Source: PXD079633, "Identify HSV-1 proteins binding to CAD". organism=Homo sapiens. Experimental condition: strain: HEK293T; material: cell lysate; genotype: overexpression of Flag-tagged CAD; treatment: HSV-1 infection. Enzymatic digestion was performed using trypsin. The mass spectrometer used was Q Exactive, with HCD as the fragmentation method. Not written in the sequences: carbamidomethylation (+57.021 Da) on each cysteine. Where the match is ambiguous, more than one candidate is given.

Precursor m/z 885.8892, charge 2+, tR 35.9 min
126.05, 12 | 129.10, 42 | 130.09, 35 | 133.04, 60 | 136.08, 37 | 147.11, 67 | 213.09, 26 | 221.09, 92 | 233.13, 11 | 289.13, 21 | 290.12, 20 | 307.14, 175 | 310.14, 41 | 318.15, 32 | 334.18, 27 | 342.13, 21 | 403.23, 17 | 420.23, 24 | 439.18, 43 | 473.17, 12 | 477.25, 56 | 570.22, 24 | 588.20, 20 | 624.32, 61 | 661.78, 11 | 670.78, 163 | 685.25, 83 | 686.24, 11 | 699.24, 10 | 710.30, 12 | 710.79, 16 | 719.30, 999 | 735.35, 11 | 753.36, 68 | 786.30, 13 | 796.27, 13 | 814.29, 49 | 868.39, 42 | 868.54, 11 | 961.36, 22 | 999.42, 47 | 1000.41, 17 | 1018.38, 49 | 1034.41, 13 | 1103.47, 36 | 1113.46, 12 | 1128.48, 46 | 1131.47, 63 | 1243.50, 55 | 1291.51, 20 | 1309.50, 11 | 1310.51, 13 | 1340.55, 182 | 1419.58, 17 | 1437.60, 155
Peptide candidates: {"YGIPPDEMDEFGLCK": "secure"}
Modified residues: only the fixed ones
Calculated monoisotopic mass: 1769.7641 Da
Explained intensity: 87%
Bond coverage: 13 of 14
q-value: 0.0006
Protein's organism: Homo sapiens
Neutral mass: 1769.764 Da
Residues the ladder does not order: Y1-G2
Fragment matches: 147.11 y1+ +K | 307.14 y2+ +C | 420.23 y3+ +L | 477.25 y4+ +G | 624.32 y5+ +F | 753.36 y6+ +E | 868.39 y7+ +D | 999.42 y8+ +M | 1128.48 y9+ +E | 1243.50 y10+ +D | 1340.55 y11+ +P | 670.78 y11++ | 1437.60 y12+ +P | 719.30 y12++ | 221.09 b2+ +YG | 334.18 b3+ +I | 129.10 y1-H2O+ | 130.09 y1-NH3+ | 289.13 y2-H2O+ | 290.12 y2-NH3+ | 735.35 y6-H2O+ | 661.78 y11-H2O++ | 1419.58 y12-H2O+ | 710.30 y12-H2O++ | 710.79 y12-NH3++ | 1000.41 b9-H2O+ | 213.09 PD internal | 310.14 PPD internal | 342.13 PDE internal | 439.18 PPDE internal | 473.17 PDEM internal | 570.22 PPDEM internal | 588.20 PDEMD internal | 685.25 PPDEMD internal | 133.04 imm(C(cam)) | 136.08 imm(Y)